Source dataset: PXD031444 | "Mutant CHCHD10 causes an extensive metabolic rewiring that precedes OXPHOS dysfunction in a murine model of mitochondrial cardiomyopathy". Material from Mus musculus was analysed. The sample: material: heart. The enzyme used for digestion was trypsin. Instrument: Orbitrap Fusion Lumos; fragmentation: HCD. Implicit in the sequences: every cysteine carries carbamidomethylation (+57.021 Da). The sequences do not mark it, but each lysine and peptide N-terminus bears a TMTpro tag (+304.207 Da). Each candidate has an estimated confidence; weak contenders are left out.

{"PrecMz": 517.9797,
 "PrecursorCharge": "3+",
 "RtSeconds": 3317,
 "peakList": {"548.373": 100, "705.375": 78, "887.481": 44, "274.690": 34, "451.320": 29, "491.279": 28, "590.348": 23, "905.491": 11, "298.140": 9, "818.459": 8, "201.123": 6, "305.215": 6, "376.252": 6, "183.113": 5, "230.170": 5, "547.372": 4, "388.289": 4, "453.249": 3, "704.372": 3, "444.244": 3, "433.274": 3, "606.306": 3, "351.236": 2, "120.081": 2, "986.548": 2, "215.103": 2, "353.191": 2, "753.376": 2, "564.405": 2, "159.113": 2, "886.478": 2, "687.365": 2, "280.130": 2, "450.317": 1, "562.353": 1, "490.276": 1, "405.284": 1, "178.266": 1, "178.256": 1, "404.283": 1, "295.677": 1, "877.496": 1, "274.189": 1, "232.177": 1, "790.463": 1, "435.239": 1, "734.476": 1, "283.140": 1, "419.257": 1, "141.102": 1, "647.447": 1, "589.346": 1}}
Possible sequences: {"ADVDISVPK": "99%"}
Calculated monoisotopic mass: 1550.9165 Da
Error: +0.5 ppm
Explained intensity: 85%
Backbone bonds with an ion: 8 of 8
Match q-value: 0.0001
Protein's organism: Mus musculus
Precursor neutral mass: 1550.917 Da
Order taken from the database: none
Fragment assignments:
183.113 internal IS-H2O
201.123 internal IS
215.103 internal DV
274.690 y_2^2
305.215 tag ion
376.252 b_1
451.320 y_1
491.279 b_2
548.373 y_2
562.353 a_3
590.348 b_3
647.447 y_3
687.365 b_4-H2O
705.375 b_4
734.476 y_4
790.463 a_5
818.459 b_5
877.496 a_6
887.481 b_6-H2O
905.491 b_6
986.548 b_7-H2O